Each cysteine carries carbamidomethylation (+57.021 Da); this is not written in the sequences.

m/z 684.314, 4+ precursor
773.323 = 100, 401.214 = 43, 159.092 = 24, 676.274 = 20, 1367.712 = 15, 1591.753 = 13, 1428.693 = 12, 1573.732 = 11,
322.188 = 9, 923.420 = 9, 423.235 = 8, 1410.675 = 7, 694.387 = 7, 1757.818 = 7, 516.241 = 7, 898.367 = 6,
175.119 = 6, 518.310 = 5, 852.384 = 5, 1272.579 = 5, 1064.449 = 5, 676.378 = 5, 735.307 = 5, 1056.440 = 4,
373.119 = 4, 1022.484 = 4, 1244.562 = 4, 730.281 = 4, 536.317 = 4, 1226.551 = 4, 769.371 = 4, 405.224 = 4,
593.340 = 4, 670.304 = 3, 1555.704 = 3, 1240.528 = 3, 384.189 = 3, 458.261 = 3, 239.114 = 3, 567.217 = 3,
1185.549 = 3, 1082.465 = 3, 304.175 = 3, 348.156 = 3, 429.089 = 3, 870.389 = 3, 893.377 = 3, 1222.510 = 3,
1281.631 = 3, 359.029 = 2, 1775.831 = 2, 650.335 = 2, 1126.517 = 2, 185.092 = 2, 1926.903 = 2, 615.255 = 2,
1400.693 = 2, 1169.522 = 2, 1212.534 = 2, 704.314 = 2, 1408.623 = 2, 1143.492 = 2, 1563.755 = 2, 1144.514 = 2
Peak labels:
y1+ +R: 175.119
y3+ +PE: 401.214
y4+ +D: 516.241
y5+ +C: 676.274
y6+ +P: 773.323
y9+ +PSW: 1143.492
b3+ +ALH: 322.188
b4+ +T: 423.235
b5+ +L: 536.317
b6+ +G: 593.340
b7+ +T: 694.387
b14+: 1428.693
b15+ +Y: 1591.753
b17+ +PS: 1775.831
y3-NH3+: 384.189
b3-H2O+: 304.175
b4-H2O+: 405.224
b5-H2O+: 518.310
b7-H2O+: 676.378
b13-H2O+: 1281.631
b14-H2O+: 1410.675
b15-H2O+: 1573.732
b17-H2O+: 1757.818
a14+: 1400.693
a15+: 1563.755
internal PS: 185.092
internal HT: 239.114
internal YPS: 348.156
internal PCD: 373.119
immonium W: 159.092
Possible peptides:
1. ALHTLGTPAN[Deamidated]GQHEYPSWPCDPER | 85%
Modified residues: deamidation on N10; Calculated mass: 2733.2242 Da; Explained intensity: 72%; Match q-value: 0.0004

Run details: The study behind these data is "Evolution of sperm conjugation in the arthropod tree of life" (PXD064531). The sample: organism: Cuerna striata; material: spermatostyles (pooled from several males); extract: SDS-PAGE gel slice, in-gel tryptic digest; fraction: gel slice 2. Enzyme: trypsin. The mass spectrometer used for acquisition was Orbitrap Fusion Lumos.